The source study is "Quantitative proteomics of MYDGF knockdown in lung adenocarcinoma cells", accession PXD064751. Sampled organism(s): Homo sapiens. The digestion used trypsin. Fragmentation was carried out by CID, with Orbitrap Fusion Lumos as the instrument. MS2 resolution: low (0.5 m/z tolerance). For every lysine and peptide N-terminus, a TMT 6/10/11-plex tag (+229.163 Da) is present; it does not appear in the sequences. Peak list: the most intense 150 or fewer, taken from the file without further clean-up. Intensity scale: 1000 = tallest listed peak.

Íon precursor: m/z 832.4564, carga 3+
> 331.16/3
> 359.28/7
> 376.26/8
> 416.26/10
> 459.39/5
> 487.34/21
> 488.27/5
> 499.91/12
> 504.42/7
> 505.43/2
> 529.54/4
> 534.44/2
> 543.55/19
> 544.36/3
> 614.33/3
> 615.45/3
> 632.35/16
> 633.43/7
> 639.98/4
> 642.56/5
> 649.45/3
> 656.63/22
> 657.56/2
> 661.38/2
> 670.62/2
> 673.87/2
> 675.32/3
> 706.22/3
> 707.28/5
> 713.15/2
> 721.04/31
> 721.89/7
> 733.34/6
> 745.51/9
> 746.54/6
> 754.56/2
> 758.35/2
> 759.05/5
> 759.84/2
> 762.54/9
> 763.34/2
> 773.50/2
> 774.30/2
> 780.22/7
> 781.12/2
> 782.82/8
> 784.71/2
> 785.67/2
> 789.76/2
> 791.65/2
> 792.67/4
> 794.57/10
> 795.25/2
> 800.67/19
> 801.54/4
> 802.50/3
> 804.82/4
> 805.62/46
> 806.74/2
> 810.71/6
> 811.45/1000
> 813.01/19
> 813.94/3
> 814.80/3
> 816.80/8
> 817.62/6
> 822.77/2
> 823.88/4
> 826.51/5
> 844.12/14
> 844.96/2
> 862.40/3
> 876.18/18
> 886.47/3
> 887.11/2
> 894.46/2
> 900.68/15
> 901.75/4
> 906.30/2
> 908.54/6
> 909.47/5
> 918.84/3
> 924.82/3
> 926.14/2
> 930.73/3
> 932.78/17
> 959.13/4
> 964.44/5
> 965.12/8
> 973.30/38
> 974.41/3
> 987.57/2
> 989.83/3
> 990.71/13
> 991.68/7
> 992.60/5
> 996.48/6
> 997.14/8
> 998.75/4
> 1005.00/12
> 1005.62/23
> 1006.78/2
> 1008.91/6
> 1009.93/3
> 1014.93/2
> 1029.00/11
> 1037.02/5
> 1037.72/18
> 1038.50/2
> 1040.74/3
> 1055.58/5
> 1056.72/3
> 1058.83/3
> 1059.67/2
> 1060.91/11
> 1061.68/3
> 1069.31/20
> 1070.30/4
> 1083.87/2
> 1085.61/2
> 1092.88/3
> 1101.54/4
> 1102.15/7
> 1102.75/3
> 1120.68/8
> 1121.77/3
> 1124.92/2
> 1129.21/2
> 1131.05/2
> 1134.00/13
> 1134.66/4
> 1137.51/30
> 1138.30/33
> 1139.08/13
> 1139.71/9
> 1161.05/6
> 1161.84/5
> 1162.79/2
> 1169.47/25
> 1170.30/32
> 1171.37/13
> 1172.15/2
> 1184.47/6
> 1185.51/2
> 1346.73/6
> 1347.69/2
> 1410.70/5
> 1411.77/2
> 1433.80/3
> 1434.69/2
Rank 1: EGAPGKSPEEM(+15.99)YIQQK
Certainty: highly likely
Mods: oxidation on M11; Theoretical neutral mass: 2494.3346 Da; Explained intensity: 4%; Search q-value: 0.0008; Organism: Homo sapiens; Order taken from the database: G2-E9, M11-K16
Assigned peaks:
656.63 b9^2
721.04 b10^2
1069.31 y15^2